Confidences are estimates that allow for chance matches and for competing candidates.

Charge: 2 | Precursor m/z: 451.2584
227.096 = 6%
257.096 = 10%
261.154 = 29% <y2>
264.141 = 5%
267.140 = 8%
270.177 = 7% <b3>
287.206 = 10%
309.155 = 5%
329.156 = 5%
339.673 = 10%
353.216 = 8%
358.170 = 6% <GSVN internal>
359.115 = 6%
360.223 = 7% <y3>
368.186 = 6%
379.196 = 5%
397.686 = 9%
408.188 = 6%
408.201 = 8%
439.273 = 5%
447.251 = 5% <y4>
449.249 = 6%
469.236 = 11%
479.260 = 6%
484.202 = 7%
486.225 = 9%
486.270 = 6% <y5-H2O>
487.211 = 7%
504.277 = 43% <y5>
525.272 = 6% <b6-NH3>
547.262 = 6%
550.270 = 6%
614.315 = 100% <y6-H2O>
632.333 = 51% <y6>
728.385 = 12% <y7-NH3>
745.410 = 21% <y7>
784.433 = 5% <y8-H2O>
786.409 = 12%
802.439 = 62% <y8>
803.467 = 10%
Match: VGLQGSVNK
Conf.: 99%
Molecular formula: C38H68N12O13
Precursor error: -0.7 ppm
Matched intensity: 65%
Bonds covered: 7 of 8
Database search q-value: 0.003
Neutral mass: 900.502 Da
Order taken from the database: N8-K9

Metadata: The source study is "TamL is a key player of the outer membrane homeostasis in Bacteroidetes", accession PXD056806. Sample organism: Flavobacterium johnsoniae. Sample conditions: medium: CYE medium. Enzymatic digestion was performed using trypsin. Mass spectrometer: timsTOF Pro.